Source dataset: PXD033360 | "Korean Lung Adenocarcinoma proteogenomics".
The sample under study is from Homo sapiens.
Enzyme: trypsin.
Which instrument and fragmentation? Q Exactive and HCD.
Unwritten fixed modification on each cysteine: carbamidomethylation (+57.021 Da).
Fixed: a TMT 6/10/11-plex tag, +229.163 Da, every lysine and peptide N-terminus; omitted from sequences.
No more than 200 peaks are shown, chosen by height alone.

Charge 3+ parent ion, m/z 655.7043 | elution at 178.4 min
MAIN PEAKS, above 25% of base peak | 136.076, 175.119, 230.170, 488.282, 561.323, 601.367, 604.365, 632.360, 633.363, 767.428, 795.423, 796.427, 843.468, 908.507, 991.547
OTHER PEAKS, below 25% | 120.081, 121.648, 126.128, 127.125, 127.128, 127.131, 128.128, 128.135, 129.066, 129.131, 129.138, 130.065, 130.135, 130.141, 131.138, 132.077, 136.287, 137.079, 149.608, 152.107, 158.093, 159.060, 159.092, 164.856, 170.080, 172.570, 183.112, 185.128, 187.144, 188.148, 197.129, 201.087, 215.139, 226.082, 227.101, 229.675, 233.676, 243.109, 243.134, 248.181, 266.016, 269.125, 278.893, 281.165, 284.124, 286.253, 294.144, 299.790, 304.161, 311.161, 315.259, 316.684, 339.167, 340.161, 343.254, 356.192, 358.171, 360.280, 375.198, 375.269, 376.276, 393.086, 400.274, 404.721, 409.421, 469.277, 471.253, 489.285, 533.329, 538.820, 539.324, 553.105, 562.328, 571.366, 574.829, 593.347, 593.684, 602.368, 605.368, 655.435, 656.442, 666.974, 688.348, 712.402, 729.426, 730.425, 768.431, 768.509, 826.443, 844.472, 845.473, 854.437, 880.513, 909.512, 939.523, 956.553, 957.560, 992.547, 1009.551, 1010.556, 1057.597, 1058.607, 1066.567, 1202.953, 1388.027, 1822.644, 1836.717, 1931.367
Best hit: LW(+31.99)AYLTINQLLAER
Confidence: 90%
Modifications: dioxidation on W2; Bonds covered: 13 of 13; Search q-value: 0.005; From protein: Inter-alpha-trypsin inhibitor heavy chain H2 (ITIH2, P19823); Protein positions: 583-596; Organism: Homo sapiens; Observed mass: 1964.091 Da; Residues whose order the peaks leave open: none
Peaks accounted for: 126.128 [reporter ion], 127.125 [reporter ion], 127.128 [reporter ion], 127.131 [reporter ion], 128.128 [reporter ion], 128.135 [reporter ion], 129.131 [reporter ion], 129.138 [reporter ion], 130.135 [reporter ion], 130.141 [reporter ion], 131.138 [reporter ion], 136.076 [imm Y], 137.079 [imm Y isotope], 158.093 [y1-NH3], 159.092 [imm W], 175.119 [y1], 185.128 [int. LA], 187.144 [int. LT-CO], 188.148 [int. LT-CO isotope], 197.129 [int. LT-H2O], 201.087 [int. AE], 215.139 [int. LT], 230.170 [cleaved tag], 243.109 [int. NQ], 304.161 [y2], 315.259 [a1], 343.254 [b1], 356.192 [int. INQ], 358.171 [y3-NH3], 375.198 [y3], 469.277 [int. INQL], 471.253 [y4-NH3], 488.282 [y4], 489.285 [y4 isotope], 533.329 [a2], 561.323 [b2], 562.328 [b2 isotope], 601.367 [y5], 602.368 [y5 isotope], 604.365 [a3], 605.368 [a3 isotope], 632.360 [b3], 633.363 [b3 isotope], 712.402 [y6-NH3], 729.426 [y6], 730.425 [y6 isotope], 767.428 [a4], 768.431 [a4 isotope], 795.423 [b4], 796.427 [b4 isotope], 826.443 [y7-NH3], 843.468 [y7], 844.472 [y7 isotope], 845.473 [y7 2nd isotope], 880.513 [a5], 908.507 [b5], 909.512 [b5 isotope], 939.523 [y8-NH3], 956.553 [y8], 957.560 [y8 isotope], 991.547 [b6-H2O], 992.547 [b6-H2O isotope], 1009.551 [b6], 1010.556 [b6 isotope], 1057.597 [y9], 1058.607 [y9 isotope]